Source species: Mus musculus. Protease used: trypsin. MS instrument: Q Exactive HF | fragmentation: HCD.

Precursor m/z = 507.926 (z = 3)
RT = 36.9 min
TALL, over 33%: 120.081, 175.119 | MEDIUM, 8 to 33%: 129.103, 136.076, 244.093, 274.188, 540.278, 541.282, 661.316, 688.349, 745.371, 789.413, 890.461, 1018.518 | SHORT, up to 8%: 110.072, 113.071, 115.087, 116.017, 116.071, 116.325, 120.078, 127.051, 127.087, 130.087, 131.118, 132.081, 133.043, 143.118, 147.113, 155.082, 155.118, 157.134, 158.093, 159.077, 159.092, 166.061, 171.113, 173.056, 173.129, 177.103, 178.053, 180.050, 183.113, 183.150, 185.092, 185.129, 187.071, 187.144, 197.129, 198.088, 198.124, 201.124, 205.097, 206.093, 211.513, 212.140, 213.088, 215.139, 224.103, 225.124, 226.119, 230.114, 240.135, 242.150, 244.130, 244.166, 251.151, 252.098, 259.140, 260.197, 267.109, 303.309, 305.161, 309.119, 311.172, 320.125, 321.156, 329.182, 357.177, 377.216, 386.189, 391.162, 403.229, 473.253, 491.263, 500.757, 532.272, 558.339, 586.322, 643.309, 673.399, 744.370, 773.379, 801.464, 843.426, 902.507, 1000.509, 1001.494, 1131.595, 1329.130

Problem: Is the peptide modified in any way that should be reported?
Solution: The answer is no.

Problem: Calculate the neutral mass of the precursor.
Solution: It comes to 1520.756 Da, via (m/z − 1.00728) × 3.

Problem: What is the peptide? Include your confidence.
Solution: FGDAIQTKEEEVR, 99%

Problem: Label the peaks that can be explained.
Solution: y(1) (175.12), y(2) (274.19), y(3) (403.23), y(4) (532.27), y(5) (661.32), y(6) (789.41), y(7) (890.46), y(8) (1018.52), y(9) (1131.60), b(2) (205.10), b(3) (320.13), b(4) (391.16), y(1)-NH3 (158.09), y(5)-H2O (643.31), y(8)-H2O (1000.51), y(8)-NH3 (1001.49), y(8)-H2O(2+) (500.76), a(2) (177.10), int(AI-CO) (157.13), int(DA-CO) (159.08), int(GD) (173.06), int(AI) (185.13), int(DA) (187.07), int(QT) (230.11), int(IQ) (242.15), int(GDA) (244.09), int(GDAI) (357.18), imm F (120.08)

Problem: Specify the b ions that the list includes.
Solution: b2, b3 and b4.

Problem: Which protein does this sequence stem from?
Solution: Golgb1 protein (Golgb1, B2RWW2), residues 2203 to 2215.

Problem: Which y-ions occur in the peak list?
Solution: y1, y2, y3, y4, y5, y6, y7, y8 and y9.